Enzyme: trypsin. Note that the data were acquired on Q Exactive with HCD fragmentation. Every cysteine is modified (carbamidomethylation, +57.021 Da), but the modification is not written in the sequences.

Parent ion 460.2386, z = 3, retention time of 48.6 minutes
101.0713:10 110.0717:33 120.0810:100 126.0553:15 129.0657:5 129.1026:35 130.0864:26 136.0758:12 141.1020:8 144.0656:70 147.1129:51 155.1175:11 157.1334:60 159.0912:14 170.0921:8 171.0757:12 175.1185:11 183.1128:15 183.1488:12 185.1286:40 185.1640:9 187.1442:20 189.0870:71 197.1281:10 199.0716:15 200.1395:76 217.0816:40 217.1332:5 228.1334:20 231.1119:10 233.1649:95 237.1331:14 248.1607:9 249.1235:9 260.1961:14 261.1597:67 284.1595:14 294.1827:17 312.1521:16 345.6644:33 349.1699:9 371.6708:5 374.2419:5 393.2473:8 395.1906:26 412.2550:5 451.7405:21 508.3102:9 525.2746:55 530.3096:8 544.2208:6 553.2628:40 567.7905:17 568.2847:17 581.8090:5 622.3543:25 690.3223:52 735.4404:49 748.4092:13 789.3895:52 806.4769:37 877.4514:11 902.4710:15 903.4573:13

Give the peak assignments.
147.1129: y1 +K
349.1699: y3 +SD
553.2628: y5 +GF
690.3223: y6 +H
345.6644: y6²⁺
789.3895: y7 +V
902.4710: y8 +I
451.7405: y8²⁺
525.2746: y9²⁺ +F
217.0816: b2 +DT
129.1026: y1-H2O
130.0864: y1-NH3
199.0716: b2-H2O
312.1521: b3-H2O
189.0870: a2
233.1649: int. IF-CO
237.1331: int. VH
261.1597: int. IF
374.2419: int. IFI
110.0717: imm. H
120.0810: imm. F

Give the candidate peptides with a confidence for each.
DTIFIVHGFSDK - near certain

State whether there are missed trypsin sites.
Zero.

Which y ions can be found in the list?
y1, y3, y5, y6, y7, y8 and y9.

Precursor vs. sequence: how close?
Expected m/z 460.2382; deviation +0.8 ppm.

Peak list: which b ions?
b2.